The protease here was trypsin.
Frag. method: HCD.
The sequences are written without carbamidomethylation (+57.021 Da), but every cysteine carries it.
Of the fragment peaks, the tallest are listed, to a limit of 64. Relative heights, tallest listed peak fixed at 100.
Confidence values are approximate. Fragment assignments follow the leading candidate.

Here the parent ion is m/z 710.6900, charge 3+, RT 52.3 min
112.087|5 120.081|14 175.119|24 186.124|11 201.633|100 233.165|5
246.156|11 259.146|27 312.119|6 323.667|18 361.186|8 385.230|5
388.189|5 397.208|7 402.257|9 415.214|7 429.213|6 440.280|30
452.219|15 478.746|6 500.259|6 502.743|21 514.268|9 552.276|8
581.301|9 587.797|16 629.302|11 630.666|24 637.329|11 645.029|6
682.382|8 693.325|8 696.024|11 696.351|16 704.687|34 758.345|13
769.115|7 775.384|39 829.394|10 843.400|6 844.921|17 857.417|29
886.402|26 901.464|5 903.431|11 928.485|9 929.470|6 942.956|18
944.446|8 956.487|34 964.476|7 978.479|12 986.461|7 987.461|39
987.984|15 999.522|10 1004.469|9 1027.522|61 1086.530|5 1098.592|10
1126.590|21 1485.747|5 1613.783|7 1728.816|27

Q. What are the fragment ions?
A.
| m/z | ion |
|---|---|
| 112.087 | R-NH3 immonium |
| 120.081 | F immonium |
| 175.119 | y(1) |
| 201.633 | y(3)++ |
| 246.156 | y(2) |
| 259.146 | y(4)++ |
| 312.119 | b(3) |
| 323.667 | y(5)++ |
| 385.230 | y(3)-NH3 |
| 388.189 | y(6)++ |
| 402.257 | y(3) |
| 429.213 | b(7)++ |
| 452.219 | y(8)++ |
| 478.746 | b(8)++ |
| 500.259 | y(4)-NH3 |
| 502.743 | y(9)++ |
| 514.268 | b(9)++ |
| 552.276 | y(10)++ |
| 581.301 | b(5) |
| 587.797 | y(11)++ |
| 629.302 | y(5)-NH3 |
| 630.666 | y(17)+++ |
| 637.329 | y(12)++ |
| 693.325 | b(6)-NH3 |
| 704.687 | precursor-H2O+++ |
| 758.345 | y(6)-NH3 |
| 844.921 | y(15)-NH3++ |
| 857.417 | b(7) |
| 886.402 | y(8)-NH3 |
| 901.464 | y(16)-NH3++ |
| 903.431 | y(8) |
| 928.485 | a(8) |
| 942.956 | b(17)++ |
| 956.487 | b(8) |
| 978.479 | b(18)++ |
| 986.461 | y(9)-H2O |
| 999.522 | a(9) |
| 1004.469 | y(9) |
| 1027.522 | b(9) |
| 1098.592 | a(10) |
| 1126.590 | b(10) |
| 1613.783 | b(15) |
| 1728.816 | b(16) |

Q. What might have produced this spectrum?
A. (-17.03)-QEALREFVAVTGAEEDRAR 0.99